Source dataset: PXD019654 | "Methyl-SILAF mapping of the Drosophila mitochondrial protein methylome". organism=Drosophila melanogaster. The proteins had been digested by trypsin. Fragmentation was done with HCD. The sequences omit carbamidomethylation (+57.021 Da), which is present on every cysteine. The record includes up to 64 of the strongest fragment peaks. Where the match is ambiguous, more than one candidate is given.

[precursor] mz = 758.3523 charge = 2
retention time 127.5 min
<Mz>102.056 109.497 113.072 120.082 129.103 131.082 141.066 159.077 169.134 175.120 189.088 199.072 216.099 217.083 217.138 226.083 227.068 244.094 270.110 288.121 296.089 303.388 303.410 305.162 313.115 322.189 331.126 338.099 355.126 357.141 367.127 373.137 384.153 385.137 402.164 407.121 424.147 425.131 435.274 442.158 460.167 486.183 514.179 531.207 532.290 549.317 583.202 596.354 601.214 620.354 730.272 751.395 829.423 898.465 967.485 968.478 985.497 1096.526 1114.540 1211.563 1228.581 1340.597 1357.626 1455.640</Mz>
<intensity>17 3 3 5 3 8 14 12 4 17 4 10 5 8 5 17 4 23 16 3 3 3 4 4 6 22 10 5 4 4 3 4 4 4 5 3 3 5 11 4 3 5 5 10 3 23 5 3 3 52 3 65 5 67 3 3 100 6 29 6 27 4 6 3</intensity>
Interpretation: ASENESFMANIFR 99%
Mods: none
Formula: C65H98N18O22S
Theoretical neutral mass: 1514.6824 Da
Precursor mass error: +5.1 ppm
Share of listed intensity explained: 89%
Bond coverage: 11 of 12
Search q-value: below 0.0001
Order taken from the database: A1-S2
Matched peaks: 102.056: imm(E) | 120.082: imm(F) | 131.082: a2+ | 141.066: b2-H2O+ | 159.077: b2+ | 175.120: y1+ | 189.088: int(SE-CO) | 199.072: int(SE-H2O) | 216.099: int(EN-CO) | 217.083: int(SE) | 226.083: int(EN-H2O) | 244.094: int(EN) | 270.110: b3-H2O+ | 288.121: b3+ | 305.162: y2-NH3+ | 313.115: int(SEN-H2O) | 322.189: y2+ | 331.126: int(SEN) | 355.126: int(ENE-H2O) | 373.137: int(ENE) | 384.153: b4-H2O+ | 385.137: b4-NH3+ | 402.164: b4+ | 435.274: y3+ | 460.167: int(SENE) | 514.179: b5-NH3+ | 531.207: b5+ | 532.290: y4-NH3+ | 549.317: y4+ | 601.214: b6-NH3+ | 620.354: y5+ | 751.395: y6+ | 898.465: y7+ | 967.485: y8-H2O+ | 968.478: y8-NH3+ | 985.497: y8+ | 1096.526: y9-H2O+ | 1114.540: y9+ | 1211.563: y10-NH3+ | 1228.581: y10+ | 1340.597: y11-NH3+ | 1357.626: y11+